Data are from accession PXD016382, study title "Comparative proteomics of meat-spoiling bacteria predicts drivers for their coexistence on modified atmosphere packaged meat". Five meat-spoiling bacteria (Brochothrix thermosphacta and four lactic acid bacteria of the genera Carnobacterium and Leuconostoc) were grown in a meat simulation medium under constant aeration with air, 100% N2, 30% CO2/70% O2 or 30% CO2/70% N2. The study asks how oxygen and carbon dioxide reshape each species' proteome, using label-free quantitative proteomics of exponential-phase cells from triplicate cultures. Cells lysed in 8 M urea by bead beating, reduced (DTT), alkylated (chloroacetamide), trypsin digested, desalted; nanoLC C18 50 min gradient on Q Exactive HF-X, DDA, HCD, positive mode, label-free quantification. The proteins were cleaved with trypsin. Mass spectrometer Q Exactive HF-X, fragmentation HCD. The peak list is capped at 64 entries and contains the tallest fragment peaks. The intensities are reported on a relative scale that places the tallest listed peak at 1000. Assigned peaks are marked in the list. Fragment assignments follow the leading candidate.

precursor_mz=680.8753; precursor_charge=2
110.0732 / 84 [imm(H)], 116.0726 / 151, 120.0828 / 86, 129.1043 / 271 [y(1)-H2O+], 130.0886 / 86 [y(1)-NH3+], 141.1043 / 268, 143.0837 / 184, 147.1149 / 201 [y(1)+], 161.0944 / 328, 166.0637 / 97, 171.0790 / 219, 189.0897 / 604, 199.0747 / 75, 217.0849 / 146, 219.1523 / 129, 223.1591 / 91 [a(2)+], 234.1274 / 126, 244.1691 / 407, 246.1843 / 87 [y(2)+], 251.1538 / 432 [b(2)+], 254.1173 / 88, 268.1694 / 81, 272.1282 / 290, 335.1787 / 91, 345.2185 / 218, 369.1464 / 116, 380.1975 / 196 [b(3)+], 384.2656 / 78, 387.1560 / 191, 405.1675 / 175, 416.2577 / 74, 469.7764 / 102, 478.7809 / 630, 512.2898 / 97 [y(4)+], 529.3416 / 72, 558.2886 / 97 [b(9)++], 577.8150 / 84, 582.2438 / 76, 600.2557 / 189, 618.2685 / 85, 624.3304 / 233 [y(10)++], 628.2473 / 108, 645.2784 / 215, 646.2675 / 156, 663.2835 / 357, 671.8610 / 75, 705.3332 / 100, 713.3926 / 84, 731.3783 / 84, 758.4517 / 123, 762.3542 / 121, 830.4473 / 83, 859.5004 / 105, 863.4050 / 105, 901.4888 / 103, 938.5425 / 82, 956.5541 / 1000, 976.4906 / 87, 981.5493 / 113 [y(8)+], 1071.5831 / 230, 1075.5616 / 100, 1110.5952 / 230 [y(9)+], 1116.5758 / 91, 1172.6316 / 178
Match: LHELQLDHEVK
Confidence: 0.99
Alternatives: none close
Mods: none | Matched intensity: 20% | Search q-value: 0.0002 | Protein's organism: Brochothrix thermosphacta | Precursor neutral mass: 1359.736 Da
Likely also present: VFSQAVENGGQVK/2 at m/z 681.86, with 731.3783 y(7)+, 830.4473 y(8)+, 901.4888 y(9)+, 1116.5758 y(11)+